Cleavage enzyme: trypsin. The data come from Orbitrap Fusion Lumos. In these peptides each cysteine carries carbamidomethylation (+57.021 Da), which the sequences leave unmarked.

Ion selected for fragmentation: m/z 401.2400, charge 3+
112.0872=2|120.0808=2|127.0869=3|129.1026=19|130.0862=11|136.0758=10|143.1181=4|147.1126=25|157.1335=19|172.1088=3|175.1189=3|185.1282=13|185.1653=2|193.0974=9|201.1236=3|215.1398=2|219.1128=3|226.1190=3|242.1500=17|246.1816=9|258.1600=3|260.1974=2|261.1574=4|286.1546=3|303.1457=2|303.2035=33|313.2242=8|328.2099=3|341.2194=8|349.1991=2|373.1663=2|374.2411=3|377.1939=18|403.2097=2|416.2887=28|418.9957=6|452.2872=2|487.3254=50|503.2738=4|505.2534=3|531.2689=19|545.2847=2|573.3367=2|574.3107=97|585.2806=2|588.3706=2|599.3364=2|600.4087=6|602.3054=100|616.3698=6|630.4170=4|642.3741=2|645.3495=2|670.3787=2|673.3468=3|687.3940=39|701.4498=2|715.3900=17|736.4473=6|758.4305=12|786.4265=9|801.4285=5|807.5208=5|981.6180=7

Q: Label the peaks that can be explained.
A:
147.1126: y1 +K
246.1816: y2 +V
303.2035: y3 +G
416.2887: y4 +L
487.3254: y5 +A
600.4087: y6 +I
981.6180: y10
377.1939: b3 +GYR
531.2689: b5 +PG
602.3054: b6 +A
715.3900: b7 +I
786.4265: b8 +A
129.1026: y1-H2O
130.0862: y1-NH3
585.2806: b6-NH3
193.0974: a2
349.1991: a3
503.2738: a5
574.3107: a6
687.3940: a7
758.4305: a8
157.1335: internal-AI-CO
185.1282: internal-AI
226.1190: internal-PGA
242.1500: internal-GAI
341.2194: internal-ALGV
112.0872: Imm-R-NH3
136.0758: Imm-Y

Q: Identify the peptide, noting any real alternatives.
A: GYRPGAIALGVK
ID confidence: secure, 99%

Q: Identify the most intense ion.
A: Ion: b6. m/z: 602.3054. Corresponds to the first 6 residues (GYRPGA), charge 1+.

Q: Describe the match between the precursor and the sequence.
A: The calculated value is m/z 401.2399, and the resulting error is +0.2 ppm.

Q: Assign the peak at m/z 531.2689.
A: Ion: b5. m/z: 531.2689. Corresponds to the first 5 residues (GYRPG), charge 1+.